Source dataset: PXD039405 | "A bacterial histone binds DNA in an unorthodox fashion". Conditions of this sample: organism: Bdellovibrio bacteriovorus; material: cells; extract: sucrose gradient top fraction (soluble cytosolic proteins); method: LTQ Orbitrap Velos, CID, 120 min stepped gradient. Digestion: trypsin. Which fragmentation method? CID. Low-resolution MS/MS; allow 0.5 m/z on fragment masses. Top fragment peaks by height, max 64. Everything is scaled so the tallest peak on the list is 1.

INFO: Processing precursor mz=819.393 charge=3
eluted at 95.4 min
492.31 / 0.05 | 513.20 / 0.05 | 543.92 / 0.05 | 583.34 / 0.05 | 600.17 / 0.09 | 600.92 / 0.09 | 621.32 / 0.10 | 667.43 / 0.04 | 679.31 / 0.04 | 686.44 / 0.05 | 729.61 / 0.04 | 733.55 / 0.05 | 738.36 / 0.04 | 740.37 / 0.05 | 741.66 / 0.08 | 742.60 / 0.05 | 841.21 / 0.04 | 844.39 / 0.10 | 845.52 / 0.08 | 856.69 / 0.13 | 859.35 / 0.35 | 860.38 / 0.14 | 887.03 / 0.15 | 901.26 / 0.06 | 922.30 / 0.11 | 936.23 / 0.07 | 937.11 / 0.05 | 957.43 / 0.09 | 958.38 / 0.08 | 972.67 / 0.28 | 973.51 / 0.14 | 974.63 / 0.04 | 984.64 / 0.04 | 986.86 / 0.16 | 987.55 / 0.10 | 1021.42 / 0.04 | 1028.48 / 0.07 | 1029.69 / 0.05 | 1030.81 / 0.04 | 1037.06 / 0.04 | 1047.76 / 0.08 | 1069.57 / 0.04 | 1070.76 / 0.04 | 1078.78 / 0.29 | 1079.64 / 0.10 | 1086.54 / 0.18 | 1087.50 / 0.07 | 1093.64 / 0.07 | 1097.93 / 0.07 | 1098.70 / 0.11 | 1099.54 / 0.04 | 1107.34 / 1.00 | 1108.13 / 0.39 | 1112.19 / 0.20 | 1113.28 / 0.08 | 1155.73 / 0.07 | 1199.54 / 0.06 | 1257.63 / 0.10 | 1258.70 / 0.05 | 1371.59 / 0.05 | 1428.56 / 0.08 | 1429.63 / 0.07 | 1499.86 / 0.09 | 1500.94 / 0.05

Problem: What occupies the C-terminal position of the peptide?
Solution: Lysine (K)

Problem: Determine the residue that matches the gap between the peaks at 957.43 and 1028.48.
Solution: The interval measures 71.05 and matches alanine (A), residue mass 71.04.

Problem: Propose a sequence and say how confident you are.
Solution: DKGPDTMVIAGGDLNITHEEESK
Conf.: secure, 99%
Alternatives: none in contention

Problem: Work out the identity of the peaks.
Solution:
- 492.31: y4
- 513.20: b5
- 621.32: y5
- 740.37: y6-H2O
- 844.39: b8
- 856.69: y16++
- 859.35: y7
- 860.38: y7 M+1
- 922.30: y17++
- 957.43: b9
- 972.67: y18++
- 1028.48: b10
- 1047.76: b20++
- 1078.78: y20++
- 1086.54: y9
- 1087.50: y9 M+1
- 1107.34: y21++
- 1112.19: b21++
- 1155.73: b22++
- 1199.54: y10
- 1257.63: b13
- 1258.70: b13 M+1
- 1371.59: y12
- 1428.56: y13
- 1429.63: y13 M+1
- 1499.86: y14
- 1500.94: y14 M+1

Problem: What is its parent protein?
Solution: Endonuclease/exonuclease/phosphatase domain-containing protein (B9G79_07425, A0A1Z3N7I2, Bdellovibrio bacteriovorus), residues 245 to 267.

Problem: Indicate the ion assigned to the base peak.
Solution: Identity of m/z 1107.34: y21++ - the last 21 residues (GPDTMVIAGGDLNITHEEESK), charge 2+.